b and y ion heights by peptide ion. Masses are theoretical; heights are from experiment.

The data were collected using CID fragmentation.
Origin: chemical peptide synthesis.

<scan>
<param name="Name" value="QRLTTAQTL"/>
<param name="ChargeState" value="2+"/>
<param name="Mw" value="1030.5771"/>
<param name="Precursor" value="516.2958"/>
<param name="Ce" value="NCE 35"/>
<mz>233.150 285.167 361.208 398.251 400.225 432.245 450.749 499.299 533.293 600.346 671.383 747.425 799.442 900.490</mz>
<int>26 5 8 5 8 13 100 24 5 8 16 5 45 5</int>
<label>"y2" "b2" "y3" "b3" "b7^2" "y4" "b8^2" "b4" "y5" "b5" "b6" "y7" "b7" "b8"</label>
</scan>

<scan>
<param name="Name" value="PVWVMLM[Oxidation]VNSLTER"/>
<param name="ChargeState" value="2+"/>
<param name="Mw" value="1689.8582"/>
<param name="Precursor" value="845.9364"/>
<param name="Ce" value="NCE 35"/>
<mz>304.162 383.208 405.209 409.722 482.276 483.240 518.293 539.782 605.325 613.317 654.836 719.368 726.401 747.876 797.410 818.437 873.436 965.472 972.505 1078.556 1086.547 1173.579 1209.597 1286.664 1308.665 1387.711 1494.744 1516.754</mz>
<int>7 32 34 1 42 8 16 3 40 42 3 88 52 54 5 70 42 79 66 88 28 14 100 16 41 7 19 5</int>
<label>"y2" "b3" "y3" "y7^2" "b4" "y8^2" "y4" "y9^2" "y5" "b5" "y11^2" "y6" "b6" "y12^2" "y13^2" "y7" "b7" "y8" "b8" "y9" "b9" "b10" "y10" "b11" "y11" "b12" "y12" "b13"</label>
</scan>

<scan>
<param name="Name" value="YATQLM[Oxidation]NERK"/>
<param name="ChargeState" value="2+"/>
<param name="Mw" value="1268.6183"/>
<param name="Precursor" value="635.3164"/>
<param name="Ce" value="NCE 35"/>
<mz>235.108 303.214 432.257 467.742 518.266 546.299 553.785 562.264 577.298 693.335 806.419 934.477 967.419 1035.525 1123.520</mz>
<int>9 27 5 14 100 18 23 9 9 32 36 14 9 14 9</int>
<label>"b2" "y2" "y3" "y7^2" "y8^2" "y4" "y9^2" "b9^2" "b5" "y5" "y6" "y7" "b8" "y8" "b9"</label>
</scan>

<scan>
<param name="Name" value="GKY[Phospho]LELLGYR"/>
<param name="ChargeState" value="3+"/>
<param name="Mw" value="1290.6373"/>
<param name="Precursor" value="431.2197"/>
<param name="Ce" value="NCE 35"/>
<mz>175.119 186.124 215.080 254.648 311.190 336.144 338.182 375.711 392.686 395.204 449.228 477.738 508.288 542.237 559.270 617.815 621.372 671.280 784.364</mz>
<int>2 2 1 16 9 5 7 3 29 100 83 7 25 2 2 1 5 8 15</int>
<label>"y1" "b2" "b3^2" "y4^2" "y5^2" "b5^2" "y2" "y6^2" "b6^2" "y3" "b7^2" "b8^2" "y4" "b4" "b9^2" "y9^2" "y5" "b5" "b6"</label>
</scan>

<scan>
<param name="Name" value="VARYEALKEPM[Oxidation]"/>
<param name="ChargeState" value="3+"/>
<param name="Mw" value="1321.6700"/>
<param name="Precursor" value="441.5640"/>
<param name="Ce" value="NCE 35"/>
<mz>166.053 171.113 245.642 263.106 310.164 317.167 327.214 345.682 352.686 392.149 402.224 417.207 466.272 490.277 498.739 520.244 530.793 576.790 579.319 612.308 619.320 633.328 690.357 704.365 803.441</mz>
<int>6 4 6 15 19 38 4 25 19 6 23 6 4 4 2 73 42 27 40 100 17 38 29 27 6</int>
<label>"y1" "b2" "b4^2" "y2" "b5^2" "y5^2" "b3" "b6^2" "y6^2" "y3" "b7^2" "y7^2" "b8^2" "b4" "y8^2" "y4" "b9^2" "y9^2" "b10^2" "y10^2" "b5" "y5" "b6" "y6" "b7"</label>
</scan>

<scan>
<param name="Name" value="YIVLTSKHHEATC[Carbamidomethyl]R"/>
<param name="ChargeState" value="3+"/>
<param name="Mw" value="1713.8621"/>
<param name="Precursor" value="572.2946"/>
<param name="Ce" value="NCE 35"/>
<mz>277.155 376.223 387.172 436.197 455.701 489.307 507.234 519.749 540.303 563.265 604.825 613.788 636.277 670.330 719.865 773.336 776.407 910.395</mz>
<int>11 5 12 1 5 1 5 2 6 24 6 28 5 35 100 3 2 3</int>
<label>"b2" "b3" "y6^2" "y3" "y7^2" "b4" "y4" "y8^2" "b9^2" "y9^2" "b10^2" "y10^2" "y5" "y11^2" "y12^2" "y6" "y13^2" "y7"</label>
</scan>

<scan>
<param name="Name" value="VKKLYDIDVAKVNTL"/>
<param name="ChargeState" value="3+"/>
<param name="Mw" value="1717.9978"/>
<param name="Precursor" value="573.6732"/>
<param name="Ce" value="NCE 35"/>
<mz>228.171 233.150 356.266 372.734 374.224 430.248 430.766 446.261 469.350 486.790 488.279 537.813 544.303 625.835 632.413 637.379 645.393 682.377 686.914 744.461 746.424 747.440 794.459 810.472 859.488 860.524 972.572 975.551 1145.656</mz>
<int>4 4 3 6 9 3 28 3 6 9 100 39 3 1 6 6 55 1 9 58 30 22 88 6 26 23 4 71 3</int>
<label>"b2" "y2" "b3" "y7^2" "b6^2" "y8^2" "b7^2" "y4" "b4" "y9^2" "b8^2" "b9^2" "y10^2" "y11^2" "b5" "b11^2" "y6" "y12^2" "b12^2" "y7" "y13^2" "b6" "b14^2" "y14^2" "y8" "b7" "y9" "b8" "b10"</label>
</scan>

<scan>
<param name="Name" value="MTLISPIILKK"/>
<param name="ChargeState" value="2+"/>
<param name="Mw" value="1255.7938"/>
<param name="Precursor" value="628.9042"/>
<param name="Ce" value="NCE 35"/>
<mz>233.095 275.208 346.180 388.292 399.776 456.318 459.264 501.376 512.860 546.296 555.851 563.384 614.460 711.513 756.432 798.545 869.516 911.629 982.601 1024.713 1110.696 1125.760</mz>
<int>6 3 14 5 8 3 8 5 41 5 1 19 3 31 2 100 5 48 5 25 4 6</int>
<label>"b2" "y2" "b3" "y3" "y7^2" "y8^2" "b4" "y4" "y9^2" "b5" "b10^2" "y10^2" "y5" "y6" "b7" "y7" "b8" "y8" "b9" "y9" "b10" "y10"</label>
</scan>

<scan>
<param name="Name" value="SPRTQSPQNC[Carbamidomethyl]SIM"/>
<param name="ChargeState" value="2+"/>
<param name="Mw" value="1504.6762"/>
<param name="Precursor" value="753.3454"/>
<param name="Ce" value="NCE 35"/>
<mz>263.142 341.193 350.174 442.241 498.746 510.205 570.299 578.762 622.278 624.248 657.331 661.303 678.820 709.829 849.359 882.443 936.391 996.486 1064.450 1156.516 1165.498 1243.548</mz>
<int>2 5 1 2 2 5 27 8 13 9 41 27 100 3 31 11 13 11 1 6 5 5</int>
<label>"y2" "b3" "y3" "b4" "b9^2" "y4" "b5" "b10^2" "b11^2" "y5" "b6" "y11^2" "b12^2" "y12^2" "y7" "b8" "y8" "b9" "y9" "b10" "y10" "b11"</label>
</scan>

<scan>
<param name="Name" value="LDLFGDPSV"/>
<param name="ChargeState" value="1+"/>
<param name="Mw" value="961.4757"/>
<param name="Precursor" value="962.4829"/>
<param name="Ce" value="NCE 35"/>
<mz>302.171 342.202 417.198 474.219 489.271 546.292 621.288 661.319 734.372 758.372 845.404</mz>
<int>12 5 5 5 6 2 12 100 15 3 24</int>
<label>"y3" "b3" "y4" "y5" "b4" "b5" "y6" "b6" "y7" "b7" "b8"</label>
</scan>

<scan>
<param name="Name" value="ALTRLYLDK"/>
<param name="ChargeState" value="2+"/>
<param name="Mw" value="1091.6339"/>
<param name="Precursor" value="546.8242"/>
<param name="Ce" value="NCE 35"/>
<mz>185.128 262.140 286.176 375.224 404.240 416.258 442.277 454.764 473.771 511.306 538.287 555.361 651.371 718.425 807.472 831.509 908.520 946.536</mz>
<int>2 22 1 13 1 2 10 11 1 9 31 6 6 35 2 67 15 100</int>
<label>"b2" "y2" "b3" "y3" "y6^2" "b7^2" "b4" "y7^2" "b8^2" "y8^2" "y4" "b5" "y5" "b6" "y6" "b7" "y7" "b8"</label>
</scan>

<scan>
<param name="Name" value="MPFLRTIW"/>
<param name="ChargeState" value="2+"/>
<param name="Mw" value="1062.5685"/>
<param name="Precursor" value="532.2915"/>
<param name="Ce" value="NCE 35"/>
<mz>205.097 229.101 318.181 373.705 376.169 418.245 419.229 430.247 466.771 489.253 575.330 645.354 688.414 746.402 835.482 859.486 932.535</mz>
<int>15 3 1 2 9 11 2 14 100 4 10 4 10 3 25 38 27</int>
<label>"y1" "b2" "y2" "b6^2" "b3" "y6^2" "y3" "b7^2" "y7^2" "b4" "y4" "b5" "y5" "b6" "y6" "b7" "y7"</label>
</scan>

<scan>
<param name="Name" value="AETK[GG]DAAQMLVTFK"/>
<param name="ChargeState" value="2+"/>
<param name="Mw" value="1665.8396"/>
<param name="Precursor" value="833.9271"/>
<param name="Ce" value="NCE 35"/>
<mz>294.181 302.135 395.229 465.220 469.262 494.297 530.740 544.273 587.282 607.381 636.816 659.299 683.363 687.340 730.337 733.887 738.422 760.874 798.409 801.374 866.480 929.432 937.518 1008.555 1060.473 1123.582 1173.557 1272.625 1365.719 1373.673 1466.767 1520.741</mz>
<int>8 2 48 1 2 28 7 8 2 18 2 14 18 7 13 100 26 6 6 21 27 11 31 33 10 53 19 45 4 8 2 6</int>
<label>"y2" "b3" "y3" "b8^2" "y8^2" "y4" "b9^2" "b4" "b10^2" "y5" "b11^2" "b5" "y11^2" "b12^2" "b6" "y12^2" "y6" "b13^2" "y13^2" "b7" "y7" "b8" "y8" "y9" "b9" "y10" "b10" "b11" "y11" "b12" "y12" "b13"</label>
</scan>